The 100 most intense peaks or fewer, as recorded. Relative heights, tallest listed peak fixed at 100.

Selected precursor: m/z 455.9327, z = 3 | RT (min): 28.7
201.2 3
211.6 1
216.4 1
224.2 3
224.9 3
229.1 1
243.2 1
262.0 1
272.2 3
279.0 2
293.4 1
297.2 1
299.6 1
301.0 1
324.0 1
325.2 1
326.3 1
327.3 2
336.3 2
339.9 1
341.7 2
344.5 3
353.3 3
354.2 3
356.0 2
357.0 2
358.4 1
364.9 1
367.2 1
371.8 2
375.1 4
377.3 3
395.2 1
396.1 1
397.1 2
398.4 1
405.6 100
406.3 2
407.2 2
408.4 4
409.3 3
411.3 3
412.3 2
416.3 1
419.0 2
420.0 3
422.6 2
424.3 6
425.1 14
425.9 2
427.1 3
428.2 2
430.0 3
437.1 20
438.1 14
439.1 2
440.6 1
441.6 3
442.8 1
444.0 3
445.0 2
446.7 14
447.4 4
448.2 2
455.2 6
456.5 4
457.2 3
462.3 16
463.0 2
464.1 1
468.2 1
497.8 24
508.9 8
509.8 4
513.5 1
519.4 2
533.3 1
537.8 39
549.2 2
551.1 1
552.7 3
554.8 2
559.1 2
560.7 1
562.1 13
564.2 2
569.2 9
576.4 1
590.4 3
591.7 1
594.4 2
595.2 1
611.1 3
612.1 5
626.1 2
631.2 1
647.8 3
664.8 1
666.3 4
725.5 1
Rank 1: ELEALGAHTIAIK
Estimated confidence: 98%
Not ruled out: n/a
Modified residues: none; Molecular formula: C61H104N16O19; Error: +7.2 ppm; Explained intensity: 33%; Order taken from the database: E1-L2, A4-L5, G6-K13
Peak identities:
- y8++, 405.6
- b4-H2O+, 425.1
- y10++, 497.8
- y11++, 562.1

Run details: Sample from Trichococcus patagoniensis. Conditions of this sample: strain: DSM 18806T; material: cells; treatment: growth at 0 °C; extract: French press lysate, in-gel tryptic digest; fraction: gel slice a. The digest was prepared with trypsin. Run on LTQ Orbitrap, fragmented with CID. MS2 resolution: low (0.5 m/z tolerance).